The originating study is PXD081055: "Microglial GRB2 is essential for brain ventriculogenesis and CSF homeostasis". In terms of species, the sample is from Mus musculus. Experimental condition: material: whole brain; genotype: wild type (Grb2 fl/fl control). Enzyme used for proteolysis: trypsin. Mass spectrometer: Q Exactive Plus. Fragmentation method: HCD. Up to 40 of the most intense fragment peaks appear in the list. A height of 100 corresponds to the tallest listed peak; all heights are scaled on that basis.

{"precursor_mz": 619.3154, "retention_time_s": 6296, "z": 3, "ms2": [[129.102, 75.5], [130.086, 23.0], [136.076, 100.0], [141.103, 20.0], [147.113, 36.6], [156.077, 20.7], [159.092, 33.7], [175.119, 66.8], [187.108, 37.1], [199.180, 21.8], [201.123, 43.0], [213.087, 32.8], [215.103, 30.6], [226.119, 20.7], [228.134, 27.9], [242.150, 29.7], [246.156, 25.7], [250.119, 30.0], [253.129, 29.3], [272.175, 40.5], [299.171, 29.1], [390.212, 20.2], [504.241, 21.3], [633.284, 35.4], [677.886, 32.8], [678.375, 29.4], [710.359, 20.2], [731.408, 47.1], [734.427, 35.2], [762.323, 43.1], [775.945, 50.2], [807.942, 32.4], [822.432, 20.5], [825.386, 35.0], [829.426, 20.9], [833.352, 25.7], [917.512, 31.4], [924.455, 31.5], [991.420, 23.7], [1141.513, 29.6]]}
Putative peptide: WLLQGVPAGTAEEEEAR, 90%
Modifications: none | Calculated mass: 1854.9112 Da | Error: +7.1 ppm | Matched intensity: 25% | Cleavages seen: 5 of 16 | Source protein: PALM2-AKAP2 fusion protein (Pakap, O54931) | Location: 50-66 | Order taken from the database: W1-A11
Ions assigned:
175.119 y1 +R
246.156 y2 +A
504.241 y4 +EE
633.284 y5 +E
762.323 y6 +E
1141.513 y11-H2O
272.175 a2
226.119 internal PAG
299.171 internal LQG
159.092 immonium W